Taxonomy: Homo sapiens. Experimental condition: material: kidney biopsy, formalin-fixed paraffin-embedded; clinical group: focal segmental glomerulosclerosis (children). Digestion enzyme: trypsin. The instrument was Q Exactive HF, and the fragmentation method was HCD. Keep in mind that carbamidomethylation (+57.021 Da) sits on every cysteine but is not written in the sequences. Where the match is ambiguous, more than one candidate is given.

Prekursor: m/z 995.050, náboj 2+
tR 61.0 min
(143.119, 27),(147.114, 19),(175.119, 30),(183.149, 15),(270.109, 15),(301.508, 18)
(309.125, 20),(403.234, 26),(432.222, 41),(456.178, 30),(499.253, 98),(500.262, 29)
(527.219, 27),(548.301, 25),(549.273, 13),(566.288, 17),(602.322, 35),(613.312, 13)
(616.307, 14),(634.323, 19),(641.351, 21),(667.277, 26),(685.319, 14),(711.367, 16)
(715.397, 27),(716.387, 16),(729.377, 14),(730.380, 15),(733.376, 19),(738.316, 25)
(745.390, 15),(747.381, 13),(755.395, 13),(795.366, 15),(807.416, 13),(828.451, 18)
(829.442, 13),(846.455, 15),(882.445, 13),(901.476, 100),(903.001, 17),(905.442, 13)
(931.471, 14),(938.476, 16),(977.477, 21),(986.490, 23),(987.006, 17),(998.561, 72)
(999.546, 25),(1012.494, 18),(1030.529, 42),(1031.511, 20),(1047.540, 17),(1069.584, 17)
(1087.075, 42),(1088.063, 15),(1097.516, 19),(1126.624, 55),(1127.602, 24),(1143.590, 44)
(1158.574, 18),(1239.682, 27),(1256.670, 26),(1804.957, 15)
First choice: VNTFSALLLEPYK(me)PPSAQ (weak)
Identified fragments:
* 499.253 = y5
* 549.273 = b5
* 641.351 = y6
* 733.376 = b7
* 755.395 = y14-H2O(2+)
* 828.451 = b8-H2O
* 829.442 = b8-NH3
* 846.455 = b8
* 901.476 = y8
* 1012.494 = y9-H2O
* 1030.529 = y9
* 1143.590 = y10
* 1239.682 = y11-NH3
* 1256.670 = y11